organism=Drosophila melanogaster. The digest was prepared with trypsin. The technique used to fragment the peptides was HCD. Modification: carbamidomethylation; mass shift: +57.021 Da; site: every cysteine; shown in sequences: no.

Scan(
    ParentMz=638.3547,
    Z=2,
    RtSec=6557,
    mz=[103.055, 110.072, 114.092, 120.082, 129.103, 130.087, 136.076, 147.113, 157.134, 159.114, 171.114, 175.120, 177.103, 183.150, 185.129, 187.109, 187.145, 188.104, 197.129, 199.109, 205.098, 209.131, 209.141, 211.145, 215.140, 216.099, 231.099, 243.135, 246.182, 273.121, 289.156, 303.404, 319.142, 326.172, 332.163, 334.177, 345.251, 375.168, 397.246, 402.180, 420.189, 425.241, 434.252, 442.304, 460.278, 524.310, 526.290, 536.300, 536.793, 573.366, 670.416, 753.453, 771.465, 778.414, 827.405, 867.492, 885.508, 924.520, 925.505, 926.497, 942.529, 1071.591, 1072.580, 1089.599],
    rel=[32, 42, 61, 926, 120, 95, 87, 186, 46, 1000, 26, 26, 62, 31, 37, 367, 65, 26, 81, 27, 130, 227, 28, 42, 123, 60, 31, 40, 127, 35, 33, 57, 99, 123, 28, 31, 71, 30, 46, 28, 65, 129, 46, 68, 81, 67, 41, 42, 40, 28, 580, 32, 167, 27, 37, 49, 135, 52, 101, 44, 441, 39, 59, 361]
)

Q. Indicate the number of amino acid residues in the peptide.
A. It has 12 residues.

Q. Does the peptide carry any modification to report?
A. None to report.

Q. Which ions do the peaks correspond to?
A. 159.114 a2, 120.082 Imm-F, 670.416 y6, 942.529 y9, 187.109 b2, 1089.599 y10, 147.113 y1, 771.465 y7, 885.508 y8, 205.098 internal FG, 425.241 internal PLDV, 246.182 y2, 326.172 internal PLD, 129.103 y1-H2O, 925.505 y9-NH3, 319.142 internal FGN, 130.087 y1-NH3, 460.278 y4, 345.251 y3, 524.310 internal PLDVV, 420.189 internal FGNT, 177.103 internal FG-CO, 216.099 internal NT, 1072.580 y10-NH3, 924.520 y9-H2O, 867.492 y8-H2O, 434.252 y8-H2O++, 536.300 y10-H2O++, 211.145 internal PL, 536.793 y10-NH3++, 1071.591 y10-H2O, 273.121 internal GNT, 753.453 y7-H2O, 183.150 internal PL-CO, 334.177 b3, 573.366 y5, 199.109 internal TP, 171.114 internal TP-CO, 188.104 internal NT-CO

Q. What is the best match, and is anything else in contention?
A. SVFGNTPLDVVK - 0.99

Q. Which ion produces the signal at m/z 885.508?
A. The ion at m/z 885.508 is y8, corresponding to the last 8 residues (NTPLDVVK), charge 1+.

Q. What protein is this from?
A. Citrate transport protein (sea, Q7KSQ0), residues 242 to 253.

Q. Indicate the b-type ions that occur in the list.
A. b2 and b3.